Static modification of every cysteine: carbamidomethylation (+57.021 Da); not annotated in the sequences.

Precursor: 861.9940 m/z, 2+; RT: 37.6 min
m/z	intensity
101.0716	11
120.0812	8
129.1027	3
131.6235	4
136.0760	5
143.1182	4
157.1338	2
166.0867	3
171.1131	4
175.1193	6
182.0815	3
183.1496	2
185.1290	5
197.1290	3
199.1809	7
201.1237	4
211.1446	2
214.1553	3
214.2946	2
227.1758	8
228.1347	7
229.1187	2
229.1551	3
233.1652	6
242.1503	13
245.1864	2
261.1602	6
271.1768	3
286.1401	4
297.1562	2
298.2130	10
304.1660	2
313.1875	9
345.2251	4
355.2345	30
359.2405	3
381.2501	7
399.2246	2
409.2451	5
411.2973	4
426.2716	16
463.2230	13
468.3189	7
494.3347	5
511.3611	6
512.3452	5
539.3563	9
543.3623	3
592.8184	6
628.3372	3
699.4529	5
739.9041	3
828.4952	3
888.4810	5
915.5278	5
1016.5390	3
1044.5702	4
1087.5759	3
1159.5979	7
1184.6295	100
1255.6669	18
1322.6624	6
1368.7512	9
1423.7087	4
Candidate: LLQLAPAQSEEALAIR [0.99]
Calculated monoisotopic mass: 1721.9676 Da | Explained intensity: 65% | Backbone bonds with an ion: 10 of 15 | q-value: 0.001 | Order not shown by the fragments: S9-E11, A12-L13, A14-I15
Fragment matches:
ion	m/z
immonium Q	101.07
internal LA-CO	157.13
y1	175.12
internal LA	185.13
a2	199.18
internal LQ-CO	214.16
b2	227.18
internal LQ	242.15
y2-NH3	271.18
internal PAQ	297.16
internal LAI	298.21
internal QLA	313.19
b3	355.23
y3	359.24
internal LQLA	426.27
b4	468.32
a5	511.36
b5	539.36
y5	543.36
y11 2+	592.82
y12 2+	628.34
y14-H2O 2+	739.90
y8	888.48
y9	1016.54
y10	1087.58
y11	1184.63
y12	1255.67
y13	1368.75

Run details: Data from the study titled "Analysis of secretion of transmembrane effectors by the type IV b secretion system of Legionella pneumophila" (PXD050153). The origin of the sample is Legionella pneumophila. Proteolysis: trypsin. Spectra were recorded on Q Exactive using HCD fragmentation.